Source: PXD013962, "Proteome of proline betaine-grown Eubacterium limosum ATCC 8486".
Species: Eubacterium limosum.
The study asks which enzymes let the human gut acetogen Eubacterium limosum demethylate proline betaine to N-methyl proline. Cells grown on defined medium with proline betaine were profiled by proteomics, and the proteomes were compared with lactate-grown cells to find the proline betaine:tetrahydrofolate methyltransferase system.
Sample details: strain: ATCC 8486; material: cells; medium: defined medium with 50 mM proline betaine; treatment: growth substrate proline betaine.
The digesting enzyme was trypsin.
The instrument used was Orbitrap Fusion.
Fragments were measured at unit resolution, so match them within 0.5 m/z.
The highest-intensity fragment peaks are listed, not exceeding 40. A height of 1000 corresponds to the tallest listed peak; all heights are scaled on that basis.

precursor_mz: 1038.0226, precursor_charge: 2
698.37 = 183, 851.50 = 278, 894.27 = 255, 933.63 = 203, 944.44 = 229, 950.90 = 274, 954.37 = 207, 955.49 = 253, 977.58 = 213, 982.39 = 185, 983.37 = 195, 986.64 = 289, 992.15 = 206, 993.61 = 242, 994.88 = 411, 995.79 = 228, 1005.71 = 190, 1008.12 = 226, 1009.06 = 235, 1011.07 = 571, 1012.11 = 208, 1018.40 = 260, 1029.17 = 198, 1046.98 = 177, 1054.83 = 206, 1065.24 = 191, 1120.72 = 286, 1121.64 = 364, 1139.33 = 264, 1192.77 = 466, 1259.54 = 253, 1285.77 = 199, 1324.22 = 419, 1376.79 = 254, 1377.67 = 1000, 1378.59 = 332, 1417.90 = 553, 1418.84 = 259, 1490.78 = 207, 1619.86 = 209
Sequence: GVDIAELPVVGAAPEYMSEK
Confidence in the match: highly likely
Could also be: nothing close
PTMs: none | Chemical formula: C92H147N21O31S | Calculated mass: 2074.0293 Da | Error: +0.7 ppm | Matched intensity: 30% | Cleavages seen: 6 of 19 | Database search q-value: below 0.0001 | Measured neutral mass: 2074.031 Da
Explained peaks:
ion	m/z
y8	954.37
y13	1377.67
y14	1490.78
y15	1619.86
b7	698.37
b10	993.61
b12	1121.64
b13	1192.77
parent-H2O^2	1029.17
y13+i	1378.59